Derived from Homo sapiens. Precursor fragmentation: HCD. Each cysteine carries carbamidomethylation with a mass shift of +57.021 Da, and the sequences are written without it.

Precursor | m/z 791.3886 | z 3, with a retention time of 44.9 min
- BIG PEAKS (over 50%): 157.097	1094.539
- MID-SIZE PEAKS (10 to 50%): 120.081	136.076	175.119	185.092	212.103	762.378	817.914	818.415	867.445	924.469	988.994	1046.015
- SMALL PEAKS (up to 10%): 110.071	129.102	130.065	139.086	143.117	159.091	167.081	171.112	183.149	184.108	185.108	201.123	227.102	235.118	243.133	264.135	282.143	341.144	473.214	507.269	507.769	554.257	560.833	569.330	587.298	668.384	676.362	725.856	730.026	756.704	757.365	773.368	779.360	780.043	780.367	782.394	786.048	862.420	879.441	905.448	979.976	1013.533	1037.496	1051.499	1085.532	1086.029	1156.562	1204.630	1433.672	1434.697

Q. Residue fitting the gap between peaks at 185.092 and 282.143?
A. The step is 97.051; proline (P) has residue mass 97.053 and matches it.

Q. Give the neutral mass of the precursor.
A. 2371.144 Da, which is the difference m/z − 1.00728 multiplied by 3.

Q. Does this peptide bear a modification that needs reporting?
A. None to report.

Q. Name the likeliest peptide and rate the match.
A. SPPNENVAIYNPFRPWWER (very strong, 99%)

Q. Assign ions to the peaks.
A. 120.08 [imm(F)], 136.08 [imm(Y)], 143.12 [int(VA-28)], 157.10 [a2], 159.09 [imm(W)], 167.08 [b2-18], 171.11 [int(VA)], 175.12 [y1], 184.11 [int(PN-28)], 185.09 [b2], 212.10 [int(PN)], 264.14 [b3-18], 282.14 [b3], 341.14 [int(PNE)], 473.21 [y3-17], 554.26 [int(PNENV)], 587.30 [y8^2], 725.86 [y10^2], 730.03 [y17^3], 762.38 [y18^3], 773.37 [y5], 782.39 [y11^2], 817.91 [y12^2], 818.42 [y12^2 M+1], 867.45 [y13^2], 905.45 [b9-17], 924.47 [y14^2], 979.98 [y15-18^2], 988.99 [y15^2], 1037.50 [y16-17^2], 1046.02 [y16^2], 1085.53 [b10], 1086.03 [y17-17^2], 1094.54 [y17^2], 1156.56 [y8-17], 1433.67 [y10-17]